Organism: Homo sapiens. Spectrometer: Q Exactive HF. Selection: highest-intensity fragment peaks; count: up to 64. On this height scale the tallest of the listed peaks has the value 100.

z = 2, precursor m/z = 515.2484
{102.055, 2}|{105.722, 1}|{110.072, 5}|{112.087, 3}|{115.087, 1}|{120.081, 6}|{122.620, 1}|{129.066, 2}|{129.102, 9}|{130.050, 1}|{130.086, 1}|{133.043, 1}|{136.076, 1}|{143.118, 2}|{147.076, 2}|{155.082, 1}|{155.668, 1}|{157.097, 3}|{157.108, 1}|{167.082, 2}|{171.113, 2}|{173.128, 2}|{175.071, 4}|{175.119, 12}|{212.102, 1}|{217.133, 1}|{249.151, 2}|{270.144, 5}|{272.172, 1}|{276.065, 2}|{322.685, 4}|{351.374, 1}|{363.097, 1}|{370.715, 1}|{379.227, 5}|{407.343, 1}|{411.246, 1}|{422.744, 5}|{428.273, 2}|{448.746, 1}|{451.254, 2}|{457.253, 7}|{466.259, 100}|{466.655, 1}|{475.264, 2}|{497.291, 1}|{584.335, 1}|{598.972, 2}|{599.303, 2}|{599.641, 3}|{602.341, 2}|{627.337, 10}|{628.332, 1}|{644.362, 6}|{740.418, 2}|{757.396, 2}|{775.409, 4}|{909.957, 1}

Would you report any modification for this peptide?
Yes. On the peptide: phosphorylation on S5.

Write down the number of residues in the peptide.
Residue count: 8.

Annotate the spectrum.
112.087,Imm-R-17
120.081,Imm-F
147.076,a2
157.108,y1-18
175.071,b2
175.119,y1
249.151,y4-98^2
270.144,b3-18
322.685,y5-98^2
379.227,y6-98^2
411.246,y3-17
422.744,y7-98^2
428.273,y3
466.259,precursor-98^2
497.291,y4-98
644.362,y5-98
757.396,b7-98

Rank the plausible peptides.
SSLFS[Phospho]PRR
Probability: 99%

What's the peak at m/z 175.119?
m/z 175.119, ion y1, the last residue (R), charge 1+.

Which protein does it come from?
[F-actin]-monooxygenase MICAL3 (MICAL3, Q7RTP6), residues 1700 to 1707.

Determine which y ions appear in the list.
y1 and y3.